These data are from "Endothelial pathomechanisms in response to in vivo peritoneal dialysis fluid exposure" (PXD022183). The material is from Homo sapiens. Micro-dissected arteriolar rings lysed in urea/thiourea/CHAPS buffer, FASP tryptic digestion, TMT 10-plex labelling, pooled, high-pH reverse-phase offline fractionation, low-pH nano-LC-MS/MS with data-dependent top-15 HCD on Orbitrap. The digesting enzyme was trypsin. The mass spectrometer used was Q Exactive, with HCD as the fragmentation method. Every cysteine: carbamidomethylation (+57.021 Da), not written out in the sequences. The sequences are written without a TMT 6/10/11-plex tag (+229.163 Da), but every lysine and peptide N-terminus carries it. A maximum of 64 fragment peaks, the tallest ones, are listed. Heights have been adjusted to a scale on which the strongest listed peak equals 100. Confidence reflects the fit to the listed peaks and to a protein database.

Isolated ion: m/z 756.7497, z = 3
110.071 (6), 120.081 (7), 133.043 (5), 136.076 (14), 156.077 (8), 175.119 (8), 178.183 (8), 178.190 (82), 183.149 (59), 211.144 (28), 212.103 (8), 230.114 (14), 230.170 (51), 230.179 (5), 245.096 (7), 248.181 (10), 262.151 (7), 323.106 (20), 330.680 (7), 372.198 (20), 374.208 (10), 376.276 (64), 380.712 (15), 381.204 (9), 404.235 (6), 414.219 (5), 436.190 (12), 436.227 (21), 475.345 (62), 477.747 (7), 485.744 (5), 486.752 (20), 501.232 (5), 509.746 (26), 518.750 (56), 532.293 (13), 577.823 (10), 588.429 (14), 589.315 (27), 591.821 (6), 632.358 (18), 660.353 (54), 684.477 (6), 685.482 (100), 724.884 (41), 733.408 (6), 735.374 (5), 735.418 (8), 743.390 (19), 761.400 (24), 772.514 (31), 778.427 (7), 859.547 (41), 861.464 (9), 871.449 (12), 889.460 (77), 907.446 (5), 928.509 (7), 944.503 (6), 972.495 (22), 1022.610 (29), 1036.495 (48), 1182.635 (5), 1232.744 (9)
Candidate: SSQGATQM(+15.99)PLYSSPIVK, firm
Modifications: oxidation on M8 | Calculated mass: 2267.2237 Da | Error: +1.6 ppm | Cleavages seen: 14 of 16 | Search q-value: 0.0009 | Taxon: Homo sapiens | Measured neutral mass: 2267.227 Da
Labelled peaks:
136.076: imm Y
183.149: internal PL-CO
211.144: internal PL
212.103: internal TQ-H2O
230.114: internal TQ
230.170: tag ion
245.096: internal M(+15.99)P
374.208: internal PLY
376.276: y1
404.235: b2
475.345: y2
532.293: b3
588.429: y3
589.315: b4
632.358: a5
660.353: b5
685.482: y4
733.408: a6
735.418: parent-CH4SO³⁺
743.390: b6-H2O
761.400: b6
772.514: y5
859.547: y6
861.464: a7
871.449: b7-H2O
889.460: b7
972.495: b8-CH4SO
1022.610: y7
1036.495: b8
1182.635: b10-CH4SO
1232.744: y9